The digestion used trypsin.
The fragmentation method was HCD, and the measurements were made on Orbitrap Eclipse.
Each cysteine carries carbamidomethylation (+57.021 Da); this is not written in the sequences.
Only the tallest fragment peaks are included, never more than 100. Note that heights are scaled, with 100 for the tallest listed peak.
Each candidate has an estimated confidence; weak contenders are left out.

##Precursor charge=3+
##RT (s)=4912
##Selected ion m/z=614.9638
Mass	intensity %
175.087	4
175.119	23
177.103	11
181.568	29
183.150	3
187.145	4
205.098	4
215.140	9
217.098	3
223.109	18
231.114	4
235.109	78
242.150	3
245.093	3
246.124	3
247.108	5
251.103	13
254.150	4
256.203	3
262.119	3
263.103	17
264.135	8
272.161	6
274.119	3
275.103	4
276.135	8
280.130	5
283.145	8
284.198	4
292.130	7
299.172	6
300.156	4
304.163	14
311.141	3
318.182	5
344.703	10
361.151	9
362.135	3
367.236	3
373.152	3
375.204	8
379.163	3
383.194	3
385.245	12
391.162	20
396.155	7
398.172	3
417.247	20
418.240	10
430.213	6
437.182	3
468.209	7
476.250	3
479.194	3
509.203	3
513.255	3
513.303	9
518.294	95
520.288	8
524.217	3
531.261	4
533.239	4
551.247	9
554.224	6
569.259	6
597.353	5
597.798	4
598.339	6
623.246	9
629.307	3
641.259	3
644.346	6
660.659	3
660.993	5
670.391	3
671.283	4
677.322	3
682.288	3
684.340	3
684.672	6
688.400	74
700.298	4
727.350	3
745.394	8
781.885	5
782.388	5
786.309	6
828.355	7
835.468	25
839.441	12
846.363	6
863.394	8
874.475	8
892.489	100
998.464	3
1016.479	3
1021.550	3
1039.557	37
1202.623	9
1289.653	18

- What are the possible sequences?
    DFQYSYFGFK(ac)TLER [0.99]

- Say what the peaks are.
  175.119 y1+, 177.103 internal FG-CO, 187.145 internal TL-CO, 205.098 internal FG, 215.140 internal TL, 223.109 internal YS-CO, 235.109 a2+, 245.093 b2-H2O+, 251.103 internal YS, 254.150 internal K(ac)T-H2O, 263.103 b2+, 264.135 internal QY-CO, 272.161 internal K(ac)T, 276.135 internal FQ, 283.145 internal YF-CO, 292.130 internal QY, 304.163 y2+, 311.141 internal YF, 318.182 internal FK(ac), 344.703 y5++, 361.151 internal QYS-H2O, 367.236 internal K(ac)TL-H2O, 373.152 b3-H2O+, 375.204 internal GFK(ac), 379.163 internal QYS, 385.245 internal K(ac)TL, 391.162 b3+, 398.172 internal SYF, 417.247 y3+, 418.240 y6++, 476.250 internal GFK(ac)T, 518.294 y4+, 520.288 y8++, 554.224 b4+, 623.246 b5-H2O+, 641.259 b5+, 670.391 y5-H2O+, 688.400 y5+, 781.885 y12-H2O++, 782.388 y12-H2O++ iso1, 786.309 b6-H2O+, 835.468 y6+, 874.475 y7-H2O+, 892.489 y7+, 1021.550 y8-H2O+, 1039.557 y8+, 1202.623 y9+, 1289.653 y10+

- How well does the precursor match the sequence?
  Computed m/z 614.9614, giving +3.9 ppm error.